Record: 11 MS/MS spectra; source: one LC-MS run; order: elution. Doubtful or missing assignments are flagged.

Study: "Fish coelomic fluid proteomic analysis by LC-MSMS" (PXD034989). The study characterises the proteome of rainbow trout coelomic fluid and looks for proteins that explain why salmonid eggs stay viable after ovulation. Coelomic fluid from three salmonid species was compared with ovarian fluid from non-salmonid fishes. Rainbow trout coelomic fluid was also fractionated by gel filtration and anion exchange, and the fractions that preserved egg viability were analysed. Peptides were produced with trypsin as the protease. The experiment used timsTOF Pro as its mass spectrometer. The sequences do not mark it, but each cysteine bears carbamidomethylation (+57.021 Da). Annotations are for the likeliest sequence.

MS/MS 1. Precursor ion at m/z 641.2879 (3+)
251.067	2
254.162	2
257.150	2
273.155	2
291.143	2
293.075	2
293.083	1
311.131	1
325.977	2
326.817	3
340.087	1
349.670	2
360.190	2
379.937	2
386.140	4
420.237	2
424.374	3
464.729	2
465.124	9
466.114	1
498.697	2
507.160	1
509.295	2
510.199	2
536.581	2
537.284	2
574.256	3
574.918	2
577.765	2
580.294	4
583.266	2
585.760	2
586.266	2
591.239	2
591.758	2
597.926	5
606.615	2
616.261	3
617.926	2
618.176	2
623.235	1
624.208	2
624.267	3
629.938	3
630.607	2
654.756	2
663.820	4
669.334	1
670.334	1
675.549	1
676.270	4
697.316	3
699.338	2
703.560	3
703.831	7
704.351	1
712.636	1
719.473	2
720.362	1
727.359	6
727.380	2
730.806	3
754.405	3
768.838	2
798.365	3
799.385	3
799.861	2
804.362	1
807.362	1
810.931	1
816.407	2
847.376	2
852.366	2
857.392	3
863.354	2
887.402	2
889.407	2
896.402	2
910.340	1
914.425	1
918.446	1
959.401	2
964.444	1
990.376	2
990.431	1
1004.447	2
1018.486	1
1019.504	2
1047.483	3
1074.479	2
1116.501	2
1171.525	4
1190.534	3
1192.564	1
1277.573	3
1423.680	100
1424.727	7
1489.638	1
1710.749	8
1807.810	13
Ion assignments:
580.294  y6
727.359  y7 +F
887.402  y8 +C
585.760  y10 2+ +PW
663.820  y11 2+ +R
1423.680  y12 +P
798.365  y14 2+ +GD
1710.749  y15 +D
1807.810  y16 +P
273.155  y3-H2O
360.190  y4-H2O
703.831  y12-NH3 2+
847.376  y15-NH3 2+
254.162  int PR
510.199  int CFTT
591.239  int PWCF
586.266  y10 2+ 13C
ID: NPDGDPRPWCFTTSGSK
Match confidence: secure, 99%
Alternative assignments: none close

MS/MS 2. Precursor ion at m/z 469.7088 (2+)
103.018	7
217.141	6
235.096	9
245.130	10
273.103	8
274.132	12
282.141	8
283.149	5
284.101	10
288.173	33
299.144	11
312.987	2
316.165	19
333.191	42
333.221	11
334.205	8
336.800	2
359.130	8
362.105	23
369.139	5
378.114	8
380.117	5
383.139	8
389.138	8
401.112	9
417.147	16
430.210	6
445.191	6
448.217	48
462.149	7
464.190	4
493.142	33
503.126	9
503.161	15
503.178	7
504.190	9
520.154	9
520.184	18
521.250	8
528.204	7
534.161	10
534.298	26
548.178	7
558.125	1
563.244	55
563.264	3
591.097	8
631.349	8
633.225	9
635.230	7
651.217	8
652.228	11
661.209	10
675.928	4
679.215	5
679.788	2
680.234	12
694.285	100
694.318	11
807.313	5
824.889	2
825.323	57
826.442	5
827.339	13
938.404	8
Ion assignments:
333.191  y2 +WK
448.217  y3 +D
563.244  y4 +D
694.285  y5 +M
825.323  y6 +M
245.130  b2 +LM
316.165  y2-NH3
430.210  y3-H2O
807.313  y6-H2O
938.404  precursor
378.114  int MMD
493.142  int MMDD
548.178  int MDDW
ID: LMMDDWK
Match confidence: secure, 99%
Alternative assignments: none close

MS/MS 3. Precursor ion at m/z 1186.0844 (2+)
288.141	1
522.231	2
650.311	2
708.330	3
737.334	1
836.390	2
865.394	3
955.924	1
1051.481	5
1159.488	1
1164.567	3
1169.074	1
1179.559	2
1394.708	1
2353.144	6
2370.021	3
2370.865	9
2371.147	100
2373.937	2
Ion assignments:
522.231  y4
708.330  y6 +SV
836.390  y7 +Q
1051.481  y9 +SQ
1164.567  y10 +I
650.311  b7
737.334  b8 +S
865.394  b9 +Q
2371.147  precursor
ID: TGVTSGFSQITQISQQSVCQSK
Match confidence: probable, 90%
Alternative assignments: none close

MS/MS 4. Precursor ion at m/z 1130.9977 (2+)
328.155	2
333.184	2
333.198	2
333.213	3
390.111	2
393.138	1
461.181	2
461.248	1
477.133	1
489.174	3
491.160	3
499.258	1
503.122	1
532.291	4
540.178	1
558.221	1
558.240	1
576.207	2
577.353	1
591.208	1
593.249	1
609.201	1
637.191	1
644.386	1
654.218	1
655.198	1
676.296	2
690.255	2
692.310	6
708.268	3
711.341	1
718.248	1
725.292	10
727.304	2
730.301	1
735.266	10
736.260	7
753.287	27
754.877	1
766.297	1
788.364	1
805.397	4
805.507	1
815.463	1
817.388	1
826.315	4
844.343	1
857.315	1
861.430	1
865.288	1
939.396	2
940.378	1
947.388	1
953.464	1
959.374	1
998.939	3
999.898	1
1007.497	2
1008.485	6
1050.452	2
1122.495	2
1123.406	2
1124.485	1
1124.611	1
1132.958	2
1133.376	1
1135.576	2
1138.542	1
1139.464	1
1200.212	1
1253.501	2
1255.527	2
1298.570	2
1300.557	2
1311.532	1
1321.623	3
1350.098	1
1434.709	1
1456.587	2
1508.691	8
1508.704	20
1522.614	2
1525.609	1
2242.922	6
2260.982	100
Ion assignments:
333.184  y3 +TGR
461.248  y4 +Q
532.291  y5 +A
692.310  y6 +C
805.397  y7 +L
1138.542  y10 +EGF
1298.570  y11 +C
1508.704  y13 +PL
998.939  y17 2+
540.178  b4
654.218  b5 +N
753.287  b6 +V
1456.587  b12
788.364  y7-NH3
637.191  b5-NH3
735.266  b6-H2O
736.260  b6-NH3
725.292  a6
1122.495  precursor-NH3 2+
2260.982  precursor
390.111  int CDN
461.181  int CAQT
489.174  int CDNV
ID: YTCDNVPLCEGFLCAQTGR
Match confidence: secure, 99%
Alternative assignments: none close

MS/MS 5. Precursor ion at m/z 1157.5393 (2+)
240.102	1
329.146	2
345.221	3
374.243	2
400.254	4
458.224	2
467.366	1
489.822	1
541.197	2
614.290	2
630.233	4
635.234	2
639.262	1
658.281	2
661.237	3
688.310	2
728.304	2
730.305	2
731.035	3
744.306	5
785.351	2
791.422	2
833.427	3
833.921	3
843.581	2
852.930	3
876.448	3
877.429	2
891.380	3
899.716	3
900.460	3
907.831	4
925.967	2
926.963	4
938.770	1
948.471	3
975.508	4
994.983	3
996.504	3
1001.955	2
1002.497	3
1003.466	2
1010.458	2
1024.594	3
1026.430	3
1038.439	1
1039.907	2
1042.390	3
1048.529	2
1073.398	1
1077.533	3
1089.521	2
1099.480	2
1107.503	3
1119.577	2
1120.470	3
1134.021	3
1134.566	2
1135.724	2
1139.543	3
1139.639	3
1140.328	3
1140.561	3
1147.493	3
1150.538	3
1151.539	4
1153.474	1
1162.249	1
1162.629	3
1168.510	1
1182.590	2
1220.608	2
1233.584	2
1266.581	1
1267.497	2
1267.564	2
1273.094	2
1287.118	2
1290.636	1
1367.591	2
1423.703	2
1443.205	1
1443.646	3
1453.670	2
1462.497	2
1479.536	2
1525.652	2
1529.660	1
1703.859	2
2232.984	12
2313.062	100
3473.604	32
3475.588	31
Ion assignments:
374.243  y3 +NLK
876.448  y8
1048.529  y10 +TA
1423.703  y13 +FDL
833.427  y15 2+ +LE
891.380  b8
1038.439  b9 +F
1153.474  b10 +D
1367.591  b12 +LT
1525.652  b14 +AS
744.306  b7-H2O
833.921  y15 2+ 13C
ID: YADDPSLEFDLTASSNVDNLK
Match confidence: probable, 90%
Alternative assignments: none close

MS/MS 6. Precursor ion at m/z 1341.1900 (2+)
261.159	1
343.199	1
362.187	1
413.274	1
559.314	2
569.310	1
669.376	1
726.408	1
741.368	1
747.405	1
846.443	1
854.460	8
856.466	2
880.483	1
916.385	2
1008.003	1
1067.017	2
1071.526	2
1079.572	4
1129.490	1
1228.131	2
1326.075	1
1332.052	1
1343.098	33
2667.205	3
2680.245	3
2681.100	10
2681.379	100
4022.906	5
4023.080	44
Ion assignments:
559.314  y5
1071.526  y22 2+
669.376  b6
726.408  b7 +G
854.460  b8 +Q
1079.572  b11 +PGA
2681.379  precursor
ID: VEVIVEGQPGAPVASVGATEMTVVEGR
Match confidence: uncertain, 60%
Alternative assignments: something else - uncertain, 40%

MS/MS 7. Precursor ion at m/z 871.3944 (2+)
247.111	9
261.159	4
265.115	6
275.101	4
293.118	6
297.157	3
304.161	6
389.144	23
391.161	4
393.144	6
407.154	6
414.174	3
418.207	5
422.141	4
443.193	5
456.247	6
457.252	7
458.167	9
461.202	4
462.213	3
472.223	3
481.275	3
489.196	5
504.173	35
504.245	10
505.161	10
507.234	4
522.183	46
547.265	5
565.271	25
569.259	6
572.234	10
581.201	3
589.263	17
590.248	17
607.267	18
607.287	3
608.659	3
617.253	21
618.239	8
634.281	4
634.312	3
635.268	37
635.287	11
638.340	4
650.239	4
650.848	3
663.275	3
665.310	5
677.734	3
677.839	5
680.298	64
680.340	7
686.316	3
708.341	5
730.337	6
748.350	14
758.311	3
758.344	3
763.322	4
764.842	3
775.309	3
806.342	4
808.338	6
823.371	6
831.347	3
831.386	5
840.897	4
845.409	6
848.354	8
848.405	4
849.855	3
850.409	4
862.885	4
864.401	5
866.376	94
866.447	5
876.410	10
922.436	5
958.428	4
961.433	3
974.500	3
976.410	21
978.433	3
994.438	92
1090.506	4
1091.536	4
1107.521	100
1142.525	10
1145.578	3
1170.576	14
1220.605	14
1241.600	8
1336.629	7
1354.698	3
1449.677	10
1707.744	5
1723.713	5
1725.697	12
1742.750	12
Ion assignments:
304.161  y2 +ER
418.207  y3 +N
565.271  y4 +F
680.298  y5 +D
866.376  y6 +W
994.438  y7 +Q
1107.521  y8 +L
1220.605  y9 +I
1449.677  y11 +ND
407.154  b3 +EYN
522.183  b4 +D
635.268  b5 +I
748.350  b6 +L
876.410  b7 +Q
547.265  y4-H2O
663.275  y5-NH3
275.101  b2-H2O
389.144  b3-H2O
504.173  b4-H2O
505.161  b4-NH3
617.253  b5-H2O
618.239  b5-NH3
730.337  b6-H2O
265.115  a2
607.267  a5
862.885  precursor-NH3 2+
391.161  int FNE
456.247  int NDIL
ID: EYNDILQWDFNER
Match confidence: secure, 99%
Alternative assignments: none close

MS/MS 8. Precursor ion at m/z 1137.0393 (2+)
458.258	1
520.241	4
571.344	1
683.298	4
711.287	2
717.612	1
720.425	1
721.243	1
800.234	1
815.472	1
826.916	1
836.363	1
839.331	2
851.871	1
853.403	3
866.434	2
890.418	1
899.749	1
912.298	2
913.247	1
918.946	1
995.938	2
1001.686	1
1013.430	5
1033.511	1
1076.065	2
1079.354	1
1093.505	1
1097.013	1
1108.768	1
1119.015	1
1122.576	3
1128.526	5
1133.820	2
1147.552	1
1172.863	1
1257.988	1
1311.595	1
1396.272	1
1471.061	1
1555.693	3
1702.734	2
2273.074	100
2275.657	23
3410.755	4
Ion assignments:
520.241  y4
683.298  y5 +Y
853.403  y7 +GL
1013.430  y8 +C
1311.595  y11 +ANL
1702.734  y14 +FED
851.871  y14 2+
458.258  b5
571.344  b6 +L
1033.511  b10
1147.552  b11 +N
1128.526  precursor-NH3 2+
2273.074  precursor
ID: LGLSSLFEDANLCGLYSEER
Match confidence: secure, 99%
Alternative assignments: none close

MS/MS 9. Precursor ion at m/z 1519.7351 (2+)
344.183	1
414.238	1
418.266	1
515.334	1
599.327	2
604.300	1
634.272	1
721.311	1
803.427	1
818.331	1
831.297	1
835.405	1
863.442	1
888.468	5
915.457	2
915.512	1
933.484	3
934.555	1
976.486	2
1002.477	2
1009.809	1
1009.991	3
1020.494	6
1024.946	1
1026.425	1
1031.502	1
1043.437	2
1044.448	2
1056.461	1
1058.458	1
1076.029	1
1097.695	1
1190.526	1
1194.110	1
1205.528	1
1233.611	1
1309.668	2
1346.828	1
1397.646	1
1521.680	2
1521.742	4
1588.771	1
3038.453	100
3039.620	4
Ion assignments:
515.334  y4
1009.991  y17 2+
634.272  b6
721.311  b7 +S
933.484  b9 +IV
1020.494  b10 +S
1194.110  y21-H2O 2+
915.457  b9-H2O
1002.477  b10-H2O
3038.453  precursor
ID: ANAVDYSIVSPPTLDCWLM[Oxidation]SAESVLQR
Match confidence: uncertain, 60%
Alternative assignments: something else - uncertain, 40%

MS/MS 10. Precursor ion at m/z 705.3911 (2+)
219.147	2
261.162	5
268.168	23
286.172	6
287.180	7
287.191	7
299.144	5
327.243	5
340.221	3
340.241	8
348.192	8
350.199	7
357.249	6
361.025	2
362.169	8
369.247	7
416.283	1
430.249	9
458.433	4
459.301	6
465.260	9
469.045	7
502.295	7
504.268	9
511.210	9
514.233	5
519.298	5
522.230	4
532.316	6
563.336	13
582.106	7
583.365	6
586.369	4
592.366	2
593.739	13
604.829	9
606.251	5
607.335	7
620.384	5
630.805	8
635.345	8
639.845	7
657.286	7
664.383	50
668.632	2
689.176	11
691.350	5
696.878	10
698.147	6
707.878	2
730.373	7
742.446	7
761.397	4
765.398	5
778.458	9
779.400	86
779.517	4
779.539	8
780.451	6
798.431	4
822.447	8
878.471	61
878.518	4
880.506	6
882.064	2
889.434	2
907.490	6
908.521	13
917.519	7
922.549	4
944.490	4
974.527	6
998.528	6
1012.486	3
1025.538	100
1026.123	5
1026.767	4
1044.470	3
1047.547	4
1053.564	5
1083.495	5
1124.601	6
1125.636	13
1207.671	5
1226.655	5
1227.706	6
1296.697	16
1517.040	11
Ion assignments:
563.336  y5
664.383  y6 +T
779.400  y7 +D
878.471  y8 +V
1025.538  y9 +F
1124.601  y10 +V
1296.697  y12 +AT
286.172  b3 +IAT
532.316  b5 +VF
761.397  y7-H2O
504.268  y9-H2O 2+
604.829  y11-NH3 2+
639.845  y12-H2O 2+
268.168  b3-H2O
1047.547  b10-H2O
696.878  precursor-NH3 2+
348.192  int TVF
362.169  int FVD
ID: IATVFVDTFAVAR
Match confidence: secure, 99%
Alternative assignments: none close

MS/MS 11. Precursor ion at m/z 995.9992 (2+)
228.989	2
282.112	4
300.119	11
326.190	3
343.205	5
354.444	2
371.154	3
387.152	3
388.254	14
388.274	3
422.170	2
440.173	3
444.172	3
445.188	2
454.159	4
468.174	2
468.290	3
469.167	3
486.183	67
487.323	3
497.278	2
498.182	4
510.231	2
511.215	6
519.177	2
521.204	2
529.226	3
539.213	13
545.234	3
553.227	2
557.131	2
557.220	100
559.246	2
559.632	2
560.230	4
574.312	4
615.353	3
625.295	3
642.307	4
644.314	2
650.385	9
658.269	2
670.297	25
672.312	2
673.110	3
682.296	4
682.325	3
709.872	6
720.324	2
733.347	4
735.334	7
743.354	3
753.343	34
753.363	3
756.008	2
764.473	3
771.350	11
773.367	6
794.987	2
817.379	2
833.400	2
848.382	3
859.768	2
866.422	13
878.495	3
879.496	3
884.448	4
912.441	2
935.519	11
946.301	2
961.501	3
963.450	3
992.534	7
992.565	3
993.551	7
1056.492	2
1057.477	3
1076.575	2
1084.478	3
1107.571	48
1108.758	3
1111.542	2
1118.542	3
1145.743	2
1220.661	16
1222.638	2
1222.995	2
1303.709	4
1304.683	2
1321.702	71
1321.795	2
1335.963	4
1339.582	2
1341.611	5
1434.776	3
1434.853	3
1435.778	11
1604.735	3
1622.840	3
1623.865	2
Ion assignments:
670.297  y5
771.350  y6 +T
884.448  y7 +L
879.496  b7
993.551  b9 +GG
497.278  b9 2+
1107.571  b10 +N
1220.661  b11 +L
1321.702  b12 +T
753.343  y6-H2O
866.422  y7-H2O
1303.709  b12-H2O
1304.683  b12-NH3
ID: HQLSRRTGGNLTWHDGR
Match confidence: favoured, 75%
Alternative assignments: something else - outside chance, 25%